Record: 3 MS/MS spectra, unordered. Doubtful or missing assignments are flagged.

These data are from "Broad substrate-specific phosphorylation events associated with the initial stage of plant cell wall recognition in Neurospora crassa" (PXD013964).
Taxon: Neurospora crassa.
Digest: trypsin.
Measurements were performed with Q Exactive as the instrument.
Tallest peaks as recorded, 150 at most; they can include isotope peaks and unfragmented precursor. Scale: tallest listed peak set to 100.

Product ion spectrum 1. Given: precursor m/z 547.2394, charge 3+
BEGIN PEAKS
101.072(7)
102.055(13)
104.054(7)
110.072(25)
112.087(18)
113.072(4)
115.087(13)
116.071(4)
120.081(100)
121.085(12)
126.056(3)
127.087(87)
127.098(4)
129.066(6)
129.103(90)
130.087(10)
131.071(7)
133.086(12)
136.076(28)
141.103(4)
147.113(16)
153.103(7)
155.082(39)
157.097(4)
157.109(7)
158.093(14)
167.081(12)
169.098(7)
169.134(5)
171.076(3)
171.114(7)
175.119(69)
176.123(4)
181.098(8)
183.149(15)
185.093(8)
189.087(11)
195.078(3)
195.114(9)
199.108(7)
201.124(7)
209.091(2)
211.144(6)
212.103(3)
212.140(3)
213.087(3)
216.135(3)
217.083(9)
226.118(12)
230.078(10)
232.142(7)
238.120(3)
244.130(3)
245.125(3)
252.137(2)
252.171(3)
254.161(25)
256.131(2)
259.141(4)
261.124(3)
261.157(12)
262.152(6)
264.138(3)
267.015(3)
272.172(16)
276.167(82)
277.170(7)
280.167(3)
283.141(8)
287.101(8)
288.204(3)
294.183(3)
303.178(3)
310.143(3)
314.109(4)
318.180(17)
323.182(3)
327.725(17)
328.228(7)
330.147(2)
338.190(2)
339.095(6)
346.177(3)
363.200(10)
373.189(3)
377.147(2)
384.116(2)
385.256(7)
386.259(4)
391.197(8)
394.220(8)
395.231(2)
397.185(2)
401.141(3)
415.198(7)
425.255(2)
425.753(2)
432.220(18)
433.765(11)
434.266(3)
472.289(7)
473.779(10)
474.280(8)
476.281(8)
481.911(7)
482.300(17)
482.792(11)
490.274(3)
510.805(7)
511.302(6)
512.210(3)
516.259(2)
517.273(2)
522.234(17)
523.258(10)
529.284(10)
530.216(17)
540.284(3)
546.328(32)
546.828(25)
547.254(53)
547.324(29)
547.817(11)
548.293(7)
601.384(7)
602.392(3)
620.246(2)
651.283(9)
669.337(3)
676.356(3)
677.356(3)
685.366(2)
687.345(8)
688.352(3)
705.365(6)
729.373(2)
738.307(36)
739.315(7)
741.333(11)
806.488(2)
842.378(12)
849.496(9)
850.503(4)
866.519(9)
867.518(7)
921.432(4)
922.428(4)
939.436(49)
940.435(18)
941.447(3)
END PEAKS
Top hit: KSSVSS(ph)FVSEMDTR 40% or KSSVS(ph)SFVSEMDTR 30% or KSS(ph)VSSFVSEMDTR 25%
Too few site-determining ions to place the modification firmly.
Explained peaks (best match): imm. E (102.055) | imm. M (104.054) | imm. R-NH3 (112.087) | imm. F (120.081) | imm. F iso1 (121.085) | y1-H2O (157.109) | y1-NH3 (158.093) | y1 (175.119) | y1 iso1 (176.123) | b2-NH3 (199.108) | b2 (216.135) | y2-NH3 (259.141) | y2 (276.167) | y2 iso1 (277.170) | y3-H2O (373.189) | y3 (391.197) | y4 (522.234) | y5 (651.283) | b7-H3PO4 (705.365) | y6 (738.307) | y6 iso1 (739.315)

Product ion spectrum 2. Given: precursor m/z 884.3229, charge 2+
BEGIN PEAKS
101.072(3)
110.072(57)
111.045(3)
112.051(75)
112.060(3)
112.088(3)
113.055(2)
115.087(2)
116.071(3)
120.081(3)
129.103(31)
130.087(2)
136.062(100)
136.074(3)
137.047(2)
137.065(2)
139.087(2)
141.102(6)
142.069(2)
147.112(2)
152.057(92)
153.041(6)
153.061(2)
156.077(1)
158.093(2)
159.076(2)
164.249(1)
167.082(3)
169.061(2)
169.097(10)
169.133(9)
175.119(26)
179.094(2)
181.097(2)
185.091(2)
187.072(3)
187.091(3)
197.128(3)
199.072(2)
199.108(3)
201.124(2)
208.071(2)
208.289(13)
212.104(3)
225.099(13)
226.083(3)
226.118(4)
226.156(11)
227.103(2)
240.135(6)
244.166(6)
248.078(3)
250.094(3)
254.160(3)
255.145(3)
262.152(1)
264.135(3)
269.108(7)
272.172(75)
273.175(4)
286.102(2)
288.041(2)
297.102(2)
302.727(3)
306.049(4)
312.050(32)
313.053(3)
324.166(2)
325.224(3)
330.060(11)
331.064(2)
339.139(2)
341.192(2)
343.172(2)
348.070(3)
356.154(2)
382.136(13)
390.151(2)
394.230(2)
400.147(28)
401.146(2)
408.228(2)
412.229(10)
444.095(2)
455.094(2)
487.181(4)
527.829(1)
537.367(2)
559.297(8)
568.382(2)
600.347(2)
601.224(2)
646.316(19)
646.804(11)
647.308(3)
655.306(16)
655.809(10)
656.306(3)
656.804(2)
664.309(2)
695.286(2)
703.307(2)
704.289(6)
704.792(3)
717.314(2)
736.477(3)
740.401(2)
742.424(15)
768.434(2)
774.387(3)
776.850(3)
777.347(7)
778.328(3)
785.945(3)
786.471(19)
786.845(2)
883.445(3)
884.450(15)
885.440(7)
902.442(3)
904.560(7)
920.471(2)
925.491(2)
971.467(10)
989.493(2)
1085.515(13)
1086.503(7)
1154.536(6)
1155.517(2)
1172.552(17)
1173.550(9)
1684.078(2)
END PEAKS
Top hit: MMHSNS(ph)QQSFAS(ph)PR 90% or MMHS(ph)NSQQSFAS(ph)PR 10%
Too few site-determining ions to place the modification firmly.
Explained peaks (best match): imm. Q (101.072) | imm. H (110.072) | imm. R-NH3 (112.088) | imm. F (120.081) | y1-NH3 (158.093) | y1 (175.119) | y2-H2O (254.160) | y2-NH3 (255.145) | y2 (272.172) | y2 iso1 (273.175) | internal-HSN (339.139) | y3-H3PO4 (341.192) | b3-H2O (382.136) | b3 (400.147) | y4-H3PO4 (412.229) | b4 (487.181) | y5-H3PO4 (559.297) | b5 (601.224) | y12-H3PO4²⁺ (704.289) | y12-H3PO4²⁺ iso1 (704.792) | y7-H3PO4 (774.387) | y8-H3PO4 (902.442)

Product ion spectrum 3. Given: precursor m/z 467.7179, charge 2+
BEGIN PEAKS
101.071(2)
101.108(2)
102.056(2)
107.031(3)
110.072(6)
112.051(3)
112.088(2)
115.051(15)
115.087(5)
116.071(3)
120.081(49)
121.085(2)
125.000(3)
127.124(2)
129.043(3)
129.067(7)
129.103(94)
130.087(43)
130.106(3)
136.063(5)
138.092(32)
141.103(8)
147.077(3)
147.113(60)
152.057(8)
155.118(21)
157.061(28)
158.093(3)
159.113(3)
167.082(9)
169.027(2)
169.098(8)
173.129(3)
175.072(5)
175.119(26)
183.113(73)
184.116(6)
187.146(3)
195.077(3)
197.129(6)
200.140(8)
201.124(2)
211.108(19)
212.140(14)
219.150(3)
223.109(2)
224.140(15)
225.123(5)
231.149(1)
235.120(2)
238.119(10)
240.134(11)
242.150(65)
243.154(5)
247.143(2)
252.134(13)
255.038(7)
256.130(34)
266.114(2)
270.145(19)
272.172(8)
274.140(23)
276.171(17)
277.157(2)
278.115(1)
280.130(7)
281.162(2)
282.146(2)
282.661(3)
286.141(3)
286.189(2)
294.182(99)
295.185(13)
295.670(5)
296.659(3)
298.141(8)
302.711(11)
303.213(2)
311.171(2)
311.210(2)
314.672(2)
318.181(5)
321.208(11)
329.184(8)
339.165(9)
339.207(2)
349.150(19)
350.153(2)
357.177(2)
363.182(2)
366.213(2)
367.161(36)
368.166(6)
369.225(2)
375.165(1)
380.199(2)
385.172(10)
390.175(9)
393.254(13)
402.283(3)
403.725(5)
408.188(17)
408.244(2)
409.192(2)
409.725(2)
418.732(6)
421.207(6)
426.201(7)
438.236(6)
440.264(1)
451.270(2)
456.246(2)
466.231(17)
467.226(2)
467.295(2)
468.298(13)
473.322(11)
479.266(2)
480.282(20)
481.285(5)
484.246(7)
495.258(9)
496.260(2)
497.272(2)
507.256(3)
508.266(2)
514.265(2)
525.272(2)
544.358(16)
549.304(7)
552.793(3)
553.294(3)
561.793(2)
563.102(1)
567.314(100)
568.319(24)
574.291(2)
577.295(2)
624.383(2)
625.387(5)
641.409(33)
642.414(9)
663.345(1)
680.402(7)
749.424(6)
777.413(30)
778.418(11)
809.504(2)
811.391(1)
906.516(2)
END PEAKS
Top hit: SS(ph)ISSVFK 75% or S(ph)SISSVFK 25%
Too few site-determining ions to place the modification firmly.
Explained peaks (best match): imm. K (101.108) | imm. F (120.081) | imm. F iso1 (121.085) | y1-H2O (129.103) | y1-NH3 (130.087) | y1-H2O iso1 (130.106) | y1 (147.113) | b2-H3PO4 (157.061) | b2 (255.038) | internal-SSV-H2O (256.130) | b3-H3PO4 (270.145) | internal-SSV (274.140) | y2-H2O (276.171) | y2-NH3 (277.157) | y2 (294.182) | y2 iso1 (295.185) | b4-H3PO4 (357.177) | y3 (393.254) | parent-H3PO4²⁺ (418.732) | internal-SSVF (421.207) | y4 (480.282) | y4 iso1 (481.285) | y5-H2O (549.304) | y5 (567.314) | y5 iso1 (568.319) | y6 (680.402) | y7-H3PO4 (749.424)